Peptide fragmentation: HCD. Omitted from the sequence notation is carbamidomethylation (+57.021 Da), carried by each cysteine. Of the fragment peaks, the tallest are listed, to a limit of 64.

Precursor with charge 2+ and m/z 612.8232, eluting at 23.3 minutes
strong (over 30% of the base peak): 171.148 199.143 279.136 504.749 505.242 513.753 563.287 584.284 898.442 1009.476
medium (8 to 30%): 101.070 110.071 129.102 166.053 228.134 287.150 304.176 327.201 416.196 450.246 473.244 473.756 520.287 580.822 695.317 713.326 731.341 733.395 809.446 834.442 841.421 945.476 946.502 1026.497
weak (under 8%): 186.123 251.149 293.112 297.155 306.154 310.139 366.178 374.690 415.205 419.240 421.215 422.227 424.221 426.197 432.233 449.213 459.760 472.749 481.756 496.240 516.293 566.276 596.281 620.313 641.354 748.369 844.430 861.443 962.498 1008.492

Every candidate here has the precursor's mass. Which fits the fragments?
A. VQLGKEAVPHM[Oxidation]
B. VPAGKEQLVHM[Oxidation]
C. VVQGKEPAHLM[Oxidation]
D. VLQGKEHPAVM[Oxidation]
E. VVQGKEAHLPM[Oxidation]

Select C (VVQGKEPAHLM[Oxidation]). Matched b and y ions: 3 for A, 2 for B, 17 for C, 2 for D and 12 for E.

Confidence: 99%
Labelled peaks: imm(Q) at 101.070; imm(H) at 110.071; y1 at 166.053; a2 at 171.148; internal GK at 186.123; b2 at 199.143; internal VQ at 228.134; internal HL at 251.149; y2 at 279.136; internal PAH at 306.154; b3 at 327.201; y3 at 416.196; internal PAHL at 419.240; y7++ at 421.215; b9++ at 473.756; y9-CH4SO++ at 481.756; y9-H2O++ at 504.749; y9-NH3++ at 505.242; y9++ at 513.753; y5-CH4SO at 520.287; y10++ at 563.287; prec-CH4SO++ at 580.822; y5 at 584.284; b6 at 641.354; y6-H2O at 695.317; y6 at 713.326; b8 at 809.446; y8-CH4SO at 834.442; y7 at 841.421; y8 at 898.442; b9 at 946.502; y9-CH4SO at 962.498; y9-H2O at 1008.492; y9-NH3 at 1009.476; y9 at 1026.497